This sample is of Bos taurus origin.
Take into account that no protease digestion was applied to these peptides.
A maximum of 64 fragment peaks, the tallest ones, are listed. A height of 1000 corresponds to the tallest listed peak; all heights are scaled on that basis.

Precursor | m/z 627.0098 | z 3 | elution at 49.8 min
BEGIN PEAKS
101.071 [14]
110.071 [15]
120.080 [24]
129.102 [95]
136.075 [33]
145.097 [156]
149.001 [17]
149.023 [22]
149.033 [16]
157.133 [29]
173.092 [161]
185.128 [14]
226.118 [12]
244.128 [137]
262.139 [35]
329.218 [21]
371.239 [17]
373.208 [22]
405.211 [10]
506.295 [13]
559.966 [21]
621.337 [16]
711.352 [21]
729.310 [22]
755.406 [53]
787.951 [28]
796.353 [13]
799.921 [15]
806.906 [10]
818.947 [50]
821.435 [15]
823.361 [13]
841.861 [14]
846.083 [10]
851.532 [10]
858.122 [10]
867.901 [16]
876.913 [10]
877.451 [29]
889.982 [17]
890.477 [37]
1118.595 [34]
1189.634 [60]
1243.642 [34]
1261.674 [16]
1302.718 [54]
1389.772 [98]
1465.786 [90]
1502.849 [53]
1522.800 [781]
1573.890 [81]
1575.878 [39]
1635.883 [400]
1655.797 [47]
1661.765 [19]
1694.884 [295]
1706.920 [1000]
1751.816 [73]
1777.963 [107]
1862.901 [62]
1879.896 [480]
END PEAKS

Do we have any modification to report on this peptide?
No modifications to list.

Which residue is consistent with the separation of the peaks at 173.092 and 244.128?
The two peaks differ by 71.036; this matches alanine (A), residue mass 71.037.

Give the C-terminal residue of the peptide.
Aspartate, D.

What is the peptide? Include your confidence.
TAAIGYLAYKRFYVKD (near certain, 99%)

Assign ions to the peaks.
imm. F = 120.080, imm. Y = 136.075, a2 = 145.097, int(AI-CO) = 157.133, b2 = 173.092, int(AI) = 185.128, b3-H2O = 226.118, b3 = 244.128, y2 = 262.139, int(AIGY) = 405.211, precursor-NH3^3 = 621.337, y8 = 1118.595, y9 = 1189.634, y10 = 1302.718, y11 = 1465.786, y12 = 1522.800, y13 = 1635.883, y14 = 1706.920, y15 = 1777.963

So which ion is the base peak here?
The ion y14 accounts for m/z 1706.920: the last 14 residues (AIGYLAYKRFYVKD), charge 1+.